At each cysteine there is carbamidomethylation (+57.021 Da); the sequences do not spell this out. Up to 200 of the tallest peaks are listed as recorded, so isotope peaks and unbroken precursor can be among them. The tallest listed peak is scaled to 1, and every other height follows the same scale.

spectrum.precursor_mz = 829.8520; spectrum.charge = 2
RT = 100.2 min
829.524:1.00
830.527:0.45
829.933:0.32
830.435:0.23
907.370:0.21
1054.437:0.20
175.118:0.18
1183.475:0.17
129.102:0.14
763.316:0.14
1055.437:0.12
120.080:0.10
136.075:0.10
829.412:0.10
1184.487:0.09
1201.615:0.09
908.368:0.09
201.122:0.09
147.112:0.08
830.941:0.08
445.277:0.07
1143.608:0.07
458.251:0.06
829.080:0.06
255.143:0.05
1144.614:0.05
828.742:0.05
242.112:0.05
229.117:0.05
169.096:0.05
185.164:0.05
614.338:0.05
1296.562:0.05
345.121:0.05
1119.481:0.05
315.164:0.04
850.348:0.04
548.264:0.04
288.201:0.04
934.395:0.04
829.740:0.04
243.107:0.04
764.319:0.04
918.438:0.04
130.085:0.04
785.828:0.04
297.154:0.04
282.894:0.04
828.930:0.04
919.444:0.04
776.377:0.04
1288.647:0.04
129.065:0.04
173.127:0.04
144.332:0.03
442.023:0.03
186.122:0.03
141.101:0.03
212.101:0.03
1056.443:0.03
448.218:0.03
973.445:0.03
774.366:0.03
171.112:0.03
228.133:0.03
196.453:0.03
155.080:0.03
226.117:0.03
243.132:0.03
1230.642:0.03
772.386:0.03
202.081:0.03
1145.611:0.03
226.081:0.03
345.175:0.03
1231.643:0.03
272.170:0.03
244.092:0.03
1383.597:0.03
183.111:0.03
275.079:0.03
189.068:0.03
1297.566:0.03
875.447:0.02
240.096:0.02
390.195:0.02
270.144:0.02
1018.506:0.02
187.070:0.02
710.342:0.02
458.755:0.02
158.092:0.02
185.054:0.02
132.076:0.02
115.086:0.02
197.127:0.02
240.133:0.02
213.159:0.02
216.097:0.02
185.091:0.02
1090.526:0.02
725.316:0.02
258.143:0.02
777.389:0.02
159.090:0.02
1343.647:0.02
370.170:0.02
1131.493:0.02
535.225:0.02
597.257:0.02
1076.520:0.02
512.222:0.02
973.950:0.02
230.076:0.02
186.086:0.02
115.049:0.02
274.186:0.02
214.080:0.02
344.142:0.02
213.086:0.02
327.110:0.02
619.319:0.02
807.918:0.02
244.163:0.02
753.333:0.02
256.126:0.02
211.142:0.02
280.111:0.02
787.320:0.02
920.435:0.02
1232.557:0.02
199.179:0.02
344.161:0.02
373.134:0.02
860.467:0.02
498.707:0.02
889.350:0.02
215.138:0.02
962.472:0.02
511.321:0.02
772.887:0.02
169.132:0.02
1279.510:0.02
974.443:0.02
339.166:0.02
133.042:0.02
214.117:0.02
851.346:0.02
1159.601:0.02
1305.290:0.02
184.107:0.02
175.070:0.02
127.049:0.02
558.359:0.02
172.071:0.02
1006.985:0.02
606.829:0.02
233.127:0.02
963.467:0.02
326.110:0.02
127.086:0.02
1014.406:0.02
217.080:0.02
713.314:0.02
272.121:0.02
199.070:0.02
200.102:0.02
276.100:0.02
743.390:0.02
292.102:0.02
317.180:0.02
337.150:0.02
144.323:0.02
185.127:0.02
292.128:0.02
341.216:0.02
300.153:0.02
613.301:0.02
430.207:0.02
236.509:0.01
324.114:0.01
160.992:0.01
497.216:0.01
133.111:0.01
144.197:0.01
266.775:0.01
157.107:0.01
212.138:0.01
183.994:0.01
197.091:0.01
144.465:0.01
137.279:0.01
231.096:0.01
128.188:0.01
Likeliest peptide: MGSSLEFGSPMNMDR
Est. probability: 0.99
PTMs: none | Theoretical neutral mass: 1657.6898 Da | Share of listed intensity explained: 21% | Cleavages seen: 10 of 14 | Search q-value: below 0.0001 | From protein: Heterogeneous nuclear ribonucleoprotein M (HNRNPM, A0A671YYM3) | Precursor neutral mass: 1657.689 Da
Peak assignments: 120.080 (F immonium), 157.107 (y1-H2O), 158.092 (y1-NH3), 175.118 (y1), 189.068 (b2), 242.112 (GSP internal), 276.100 (b3), 292.128 (FGS internal), 345.121 (b4-H2O), 345.175 (GSSL internal), 535.225 (y4), 763.316 (y6), 764.319 (y6 isotope), 850.348 (y7), 851.346 (y7 isotope), 907.370 (y8), 908.368 (y8 isotope), 1054.437 (y9), 1055.437 (y9 isotope), 1056.443 (y9 2nd isotope), 1183.475 (y10), 1184.487 (y10 isotope), 1296.562 (y11), 1297.566 (y11 isotope), 1383.597 (y12)

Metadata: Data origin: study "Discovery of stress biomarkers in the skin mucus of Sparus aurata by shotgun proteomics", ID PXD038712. Source organism: Sparus aurata. The sample: material: skin mucus; treatment: repeated net-handling. Digestion protease: trypsin. MS used: Q Exactive.